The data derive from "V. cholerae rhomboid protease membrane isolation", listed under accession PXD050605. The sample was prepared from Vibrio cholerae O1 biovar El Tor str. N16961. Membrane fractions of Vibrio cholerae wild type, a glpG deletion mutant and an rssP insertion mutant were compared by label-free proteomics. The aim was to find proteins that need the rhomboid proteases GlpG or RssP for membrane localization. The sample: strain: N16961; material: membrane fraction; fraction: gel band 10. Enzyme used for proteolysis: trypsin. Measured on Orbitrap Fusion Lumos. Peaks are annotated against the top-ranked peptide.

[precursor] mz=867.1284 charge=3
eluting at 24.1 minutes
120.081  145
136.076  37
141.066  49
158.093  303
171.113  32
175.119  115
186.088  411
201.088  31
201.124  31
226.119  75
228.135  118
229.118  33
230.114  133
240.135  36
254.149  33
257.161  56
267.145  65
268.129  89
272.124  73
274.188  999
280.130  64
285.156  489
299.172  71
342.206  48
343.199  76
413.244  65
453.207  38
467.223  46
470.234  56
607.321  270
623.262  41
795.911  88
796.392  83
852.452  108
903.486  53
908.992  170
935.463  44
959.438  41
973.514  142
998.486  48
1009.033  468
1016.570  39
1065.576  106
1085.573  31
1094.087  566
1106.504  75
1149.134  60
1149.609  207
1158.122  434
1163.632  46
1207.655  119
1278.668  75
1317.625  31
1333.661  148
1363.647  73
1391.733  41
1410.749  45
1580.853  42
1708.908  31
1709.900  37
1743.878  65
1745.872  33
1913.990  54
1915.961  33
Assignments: y1 +R at 175.119 | y2 +V at 274.188 | y5 +FAD at 607.321 | y8 +NVD at 935.463 | y12 at 1333.661 | y14^2+ +TR at 795.911 | y15^2+ +I at 852.452 | y16^2+ +L at 908.992 | y17^2+ +E at 973.514 | y18^2+ +A at 1009.033 | y19^2+ +I at 1065.576 | y20^2+ +G at 1094.087 | y21^2+ +Q at 1158.122 | y22^2+ +V at 1207.655 | b2 +NA at 186.088 | b3 +V at 285.156 | b5 +QG at 470.234 | y20-NH3^2+ at 1085.573 | y21-NH3^2+ at 1149.609 | b3-H2O at 267.145 | b3-NH3 at 268.129 | b5-NH3 at 453.207 | a2 at 158.093 | a3 at 257.161 | internal AV at 171.113 | internal AE at 201.088 | internal VQ at 228.135 | internal AVQ at 299.172 | imm. F at 120.081
Rank 1: NAVQGIAELITRPGMINVDFADVR [firm, 99%]
Modified residues: none; Formula: C113H187N33O35S; Mass error: +1.8 ppm; From protein: Cell division protein FtsZ (ftsZ, Q9KPH1)